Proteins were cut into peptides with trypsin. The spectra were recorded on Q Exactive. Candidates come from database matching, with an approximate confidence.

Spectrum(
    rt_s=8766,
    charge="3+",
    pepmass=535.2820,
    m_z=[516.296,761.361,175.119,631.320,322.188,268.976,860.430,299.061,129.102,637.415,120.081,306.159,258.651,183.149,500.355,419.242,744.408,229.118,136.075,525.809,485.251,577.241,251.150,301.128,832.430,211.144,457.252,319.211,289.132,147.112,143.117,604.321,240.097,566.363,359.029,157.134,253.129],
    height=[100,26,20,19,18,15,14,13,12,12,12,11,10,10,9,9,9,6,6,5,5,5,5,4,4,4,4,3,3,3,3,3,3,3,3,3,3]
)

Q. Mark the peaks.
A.
  120.081 F immonium
  136.075 Y immonium
  157.134 a2
  175.119 y1
  183.149 internal-PI-CO
  211.144 internal-PI
  229.118 internal-EV
  251.150 internal-LH
  258.651 y4(2+)
  289.132 y2-NH3
  301.128 internal-HY
  306.159 y2
  322.188 b3
  419.242 y3
  485.251 b4
  516.296 y4
  577.241 internal-HYFE
  631.320 y5
  744.408 y6
  761.361 b6
  832.430 a7
  860.430 b7

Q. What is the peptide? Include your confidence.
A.
1. ALHYFEVLDPIMR (prob. 99%)

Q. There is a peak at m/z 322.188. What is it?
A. m/z 322.188 is labelled b3, which refers to the first 3 residues (ALH), charge 1+.